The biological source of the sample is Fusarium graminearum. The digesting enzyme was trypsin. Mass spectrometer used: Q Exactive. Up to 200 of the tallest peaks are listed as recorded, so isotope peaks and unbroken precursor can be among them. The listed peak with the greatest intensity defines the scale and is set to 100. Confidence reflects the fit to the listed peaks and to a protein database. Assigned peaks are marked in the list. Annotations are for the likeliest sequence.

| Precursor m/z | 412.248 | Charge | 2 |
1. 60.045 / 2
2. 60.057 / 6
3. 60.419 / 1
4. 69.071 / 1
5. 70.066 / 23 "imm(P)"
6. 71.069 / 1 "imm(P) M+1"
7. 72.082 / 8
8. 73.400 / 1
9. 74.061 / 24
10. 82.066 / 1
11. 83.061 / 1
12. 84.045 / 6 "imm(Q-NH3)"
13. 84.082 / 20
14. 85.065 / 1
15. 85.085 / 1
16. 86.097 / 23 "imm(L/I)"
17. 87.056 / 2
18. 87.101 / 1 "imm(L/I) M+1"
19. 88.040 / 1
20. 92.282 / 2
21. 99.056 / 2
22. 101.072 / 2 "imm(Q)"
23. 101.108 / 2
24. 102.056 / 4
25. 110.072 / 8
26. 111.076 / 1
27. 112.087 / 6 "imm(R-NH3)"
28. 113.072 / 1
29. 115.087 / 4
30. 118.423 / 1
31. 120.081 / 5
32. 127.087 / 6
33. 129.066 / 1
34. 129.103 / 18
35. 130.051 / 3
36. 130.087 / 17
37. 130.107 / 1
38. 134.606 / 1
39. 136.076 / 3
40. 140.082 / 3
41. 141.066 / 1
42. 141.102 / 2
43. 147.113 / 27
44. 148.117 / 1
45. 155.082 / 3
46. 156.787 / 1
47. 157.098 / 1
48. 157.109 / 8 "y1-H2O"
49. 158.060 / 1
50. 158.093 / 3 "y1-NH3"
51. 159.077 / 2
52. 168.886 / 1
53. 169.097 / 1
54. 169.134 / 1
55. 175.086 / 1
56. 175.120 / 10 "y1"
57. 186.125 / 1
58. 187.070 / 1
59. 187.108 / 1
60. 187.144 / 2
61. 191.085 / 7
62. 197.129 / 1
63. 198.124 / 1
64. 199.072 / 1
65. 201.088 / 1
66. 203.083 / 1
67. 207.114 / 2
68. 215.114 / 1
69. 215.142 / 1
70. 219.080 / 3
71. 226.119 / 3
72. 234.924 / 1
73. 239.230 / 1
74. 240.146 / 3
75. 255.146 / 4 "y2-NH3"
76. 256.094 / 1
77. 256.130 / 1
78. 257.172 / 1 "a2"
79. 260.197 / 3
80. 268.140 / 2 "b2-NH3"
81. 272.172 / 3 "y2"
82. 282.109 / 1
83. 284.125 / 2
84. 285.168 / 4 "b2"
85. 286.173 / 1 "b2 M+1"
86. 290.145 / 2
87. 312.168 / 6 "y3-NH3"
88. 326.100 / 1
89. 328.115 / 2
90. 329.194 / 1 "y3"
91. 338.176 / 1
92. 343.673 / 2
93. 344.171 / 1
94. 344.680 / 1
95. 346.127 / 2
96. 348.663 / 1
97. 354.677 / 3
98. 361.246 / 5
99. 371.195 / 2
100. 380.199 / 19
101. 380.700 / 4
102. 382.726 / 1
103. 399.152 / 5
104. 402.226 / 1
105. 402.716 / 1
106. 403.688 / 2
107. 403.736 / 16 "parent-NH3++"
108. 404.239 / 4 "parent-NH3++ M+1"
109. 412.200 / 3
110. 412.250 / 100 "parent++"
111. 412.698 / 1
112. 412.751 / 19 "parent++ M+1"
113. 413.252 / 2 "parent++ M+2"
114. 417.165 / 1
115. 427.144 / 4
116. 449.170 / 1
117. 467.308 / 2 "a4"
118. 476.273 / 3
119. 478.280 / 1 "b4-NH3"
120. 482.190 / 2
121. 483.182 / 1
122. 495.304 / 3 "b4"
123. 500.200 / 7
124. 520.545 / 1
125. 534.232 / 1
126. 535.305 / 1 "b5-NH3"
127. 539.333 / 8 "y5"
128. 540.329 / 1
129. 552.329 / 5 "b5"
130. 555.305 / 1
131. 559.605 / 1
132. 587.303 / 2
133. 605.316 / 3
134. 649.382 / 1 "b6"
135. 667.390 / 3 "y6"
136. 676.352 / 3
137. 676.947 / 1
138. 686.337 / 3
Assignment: RQPLGPR - very strong
PTMs: none | Formula: C35H62N14O9 | Calculated mass: 822.4824 Da | Intensity explained: 45% | Backbone bonds with an ion: 5 of 6 | Protein: 60S ribosomal protein L21-A (FUG_LOCUS251698, A0A2H3H4E2) | Residues: 130-136 | Taxon: Gibberella zeae | Neutral mass: 822.481 Da | Order not fixed by the main ion series: P3-L4